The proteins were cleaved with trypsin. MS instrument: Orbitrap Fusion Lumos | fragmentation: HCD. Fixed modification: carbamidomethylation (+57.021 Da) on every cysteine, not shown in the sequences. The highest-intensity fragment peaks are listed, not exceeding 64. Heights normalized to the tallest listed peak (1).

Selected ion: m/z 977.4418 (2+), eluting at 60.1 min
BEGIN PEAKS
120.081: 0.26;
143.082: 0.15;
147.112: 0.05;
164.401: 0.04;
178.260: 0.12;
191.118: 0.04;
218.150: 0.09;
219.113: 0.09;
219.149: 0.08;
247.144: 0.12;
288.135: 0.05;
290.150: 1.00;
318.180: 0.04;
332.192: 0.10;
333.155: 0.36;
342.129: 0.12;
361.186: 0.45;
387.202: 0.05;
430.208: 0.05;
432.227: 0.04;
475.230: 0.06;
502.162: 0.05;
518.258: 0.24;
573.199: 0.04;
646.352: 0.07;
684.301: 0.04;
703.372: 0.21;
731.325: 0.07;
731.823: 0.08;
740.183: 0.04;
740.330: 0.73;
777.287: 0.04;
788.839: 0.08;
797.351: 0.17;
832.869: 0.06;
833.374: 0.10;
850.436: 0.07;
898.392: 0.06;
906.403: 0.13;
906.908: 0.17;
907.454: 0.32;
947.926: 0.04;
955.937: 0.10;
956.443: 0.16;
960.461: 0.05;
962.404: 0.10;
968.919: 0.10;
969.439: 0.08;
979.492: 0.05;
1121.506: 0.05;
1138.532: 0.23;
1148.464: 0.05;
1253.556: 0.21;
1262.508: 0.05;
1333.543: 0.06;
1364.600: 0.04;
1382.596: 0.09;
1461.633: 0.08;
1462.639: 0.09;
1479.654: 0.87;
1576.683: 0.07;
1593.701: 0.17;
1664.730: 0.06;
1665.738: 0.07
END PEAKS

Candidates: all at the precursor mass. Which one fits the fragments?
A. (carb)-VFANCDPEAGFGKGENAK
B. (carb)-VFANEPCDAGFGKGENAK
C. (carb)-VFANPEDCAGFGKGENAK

It's C: (carb)-VFANPEDCAGFGKGENAK.

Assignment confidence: probable
Peak annotations: 120.081 [imm(F)], 143.082 [b1], 147.112 [y1], 191.118 [internal-FA-CO], 218.150 [y2], 219.113 [internal-FA], 290.150 [b2], 332.192 [y3], 333.155 [internal-FAN], 342.129 [internal-PED], 361.186 [b3], 430.208 [internal-FANP], 475.230 [b4], 502.162 [internal-PEDC], 518.258 [y5], 573.199 [internal-PEDCA], 646.352 [y6], 684.301 [b6-NH3], 703.372 [y7], 731.325 [y14-H2O(2+)], 731.823 [y14-NH3(2+)], 740.330 [y14(2+)], 788.839 [y15-NH3(2+)], 797.351 [y15(2+)], 832.869 [y16(2+)], 833.374 [y16(2+) isotope], 850.436 [y8], 906.403 [y17(2+)], 906.908 [y17(2+) isotope], 907.454 [y9], 968.919 [parent-NH3(2+)], 1121.506 [y11-NH3], 1138.532 [y11], 1253.556 [y12], 1364.600 [y13-H2O], 1382.596 [y13], 1461.633 [y14-H2O], 1462.639 [y14-H2O isotope], 1479.654 [y14], 1593.701 [y15], 1664.730 [y16], 1665.738 [y16 isotope]